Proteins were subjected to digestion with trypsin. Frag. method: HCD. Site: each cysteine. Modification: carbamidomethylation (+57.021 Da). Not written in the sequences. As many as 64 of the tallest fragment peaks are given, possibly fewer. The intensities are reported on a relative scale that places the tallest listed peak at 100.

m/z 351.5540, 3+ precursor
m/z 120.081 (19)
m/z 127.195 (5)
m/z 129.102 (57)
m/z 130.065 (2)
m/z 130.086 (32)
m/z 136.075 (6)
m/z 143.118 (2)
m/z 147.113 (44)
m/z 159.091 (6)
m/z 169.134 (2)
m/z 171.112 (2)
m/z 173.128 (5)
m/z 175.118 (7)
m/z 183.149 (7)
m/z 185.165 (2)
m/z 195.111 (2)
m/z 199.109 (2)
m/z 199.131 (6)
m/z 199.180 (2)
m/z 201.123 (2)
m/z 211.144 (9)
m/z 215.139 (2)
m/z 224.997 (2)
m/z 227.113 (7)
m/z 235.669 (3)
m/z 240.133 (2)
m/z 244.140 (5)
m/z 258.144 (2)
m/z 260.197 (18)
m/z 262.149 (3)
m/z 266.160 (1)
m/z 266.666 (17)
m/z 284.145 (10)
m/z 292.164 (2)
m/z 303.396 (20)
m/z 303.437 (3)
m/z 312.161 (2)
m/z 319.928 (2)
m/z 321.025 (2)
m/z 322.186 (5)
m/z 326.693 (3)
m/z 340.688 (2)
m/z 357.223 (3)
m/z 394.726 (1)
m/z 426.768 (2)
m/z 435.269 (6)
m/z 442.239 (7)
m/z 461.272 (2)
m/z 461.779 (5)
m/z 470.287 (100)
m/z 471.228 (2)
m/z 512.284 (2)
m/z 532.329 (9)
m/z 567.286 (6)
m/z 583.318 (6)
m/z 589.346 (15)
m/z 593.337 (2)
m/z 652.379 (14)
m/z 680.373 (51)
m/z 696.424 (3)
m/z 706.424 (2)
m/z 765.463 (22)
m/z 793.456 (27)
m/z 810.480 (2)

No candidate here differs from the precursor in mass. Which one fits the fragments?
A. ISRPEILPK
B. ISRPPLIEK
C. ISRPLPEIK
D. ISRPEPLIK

Option D, ISRPEPLIK. Per candidate, the matched b and y ions number 9 for A, 6 for B, 8 for C and 13 for D.

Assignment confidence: 0.99
Ions assigned:
129.102 → y1-H2O
130.086 → y1-NH3
147.113 → y1
173.128 → a2
183.149 → internal PL-CO
201.123 → b2
211.144 → internal PL
235.669 → y4²⁺
244.140 → internal SR
260.197 → y2
292.164 → b5²⁺
340.688 → b6²⁺
357.223 → b3
426.768 → y7²⁺
470.287 → y8²⁺
583.318 → b5
652.379 → a6
680.373 → b6
696.424 → y6
765.463 → a7
793.456 → b7